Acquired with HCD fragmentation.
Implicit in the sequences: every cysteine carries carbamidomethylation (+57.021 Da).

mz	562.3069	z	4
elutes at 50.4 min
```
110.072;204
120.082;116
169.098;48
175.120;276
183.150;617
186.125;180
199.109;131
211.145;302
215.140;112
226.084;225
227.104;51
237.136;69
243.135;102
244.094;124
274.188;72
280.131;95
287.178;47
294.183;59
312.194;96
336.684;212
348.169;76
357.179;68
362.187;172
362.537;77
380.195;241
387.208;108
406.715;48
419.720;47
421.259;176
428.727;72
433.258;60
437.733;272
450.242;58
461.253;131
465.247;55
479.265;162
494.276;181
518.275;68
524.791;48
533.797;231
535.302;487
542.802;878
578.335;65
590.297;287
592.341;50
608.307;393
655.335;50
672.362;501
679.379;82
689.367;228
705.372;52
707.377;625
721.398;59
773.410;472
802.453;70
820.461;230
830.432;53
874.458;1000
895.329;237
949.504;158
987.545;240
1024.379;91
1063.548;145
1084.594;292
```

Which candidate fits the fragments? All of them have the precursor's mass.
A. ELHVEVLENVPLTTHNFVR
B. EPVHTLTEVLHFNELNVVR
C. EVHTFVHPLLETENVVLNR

ELHVEVLENVPLTTHNFVR, listed as A. Matches among the b and y ions: 23 for A, 3 for B and 2 for C.

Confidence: 99%
Assignments: 110.072 = imm(H), 120.082 = imm(F), 175.120 = y1, 183.150 = internal PL-CO, 211.145 = internal PL, 215.140 = a2, 226.084 = internal EN-H2O, 237.136 = internal HV, 243.135 = b2, 244.094 = internal EN, 274.188 = y2, 294.183 = internal PLT-H2O, 312.194 = internal PLT, 336.684 = y5 2+, 357.179 = internal LEN, 362.187 = b3-H2O, 380.195 = b3, 387.208 = y6 2+, 421.259 = y3, 428.727 = y7-H2O 2+, 437.733 = y7 2+, 461.253 = b4-H2O, 465.247 = internal HVEV, 479.265 = b4, 494.276 = y8 2+, 518.275 = y4-NH3, 533.797 = y9-H2O 2+, 535.302 = y4, 542.802 = y9 2+, 590.297 = b5-H2O, 592.341 = y10 2+, 608.307 = b5, 655.335 = y5-NH3, 672.362 = y5, 679.379 = a6, 689.367 = b6-H2O, 705.372 = y12-NH3 2+, 707.377 = b6, 773.410 = y6, 802.453 = b7-H2O, 820.461 = b7, 874.458 = y7, 949.504 = b8, 987.545 = y8, 1063.548 = b9, 1084.594 = y9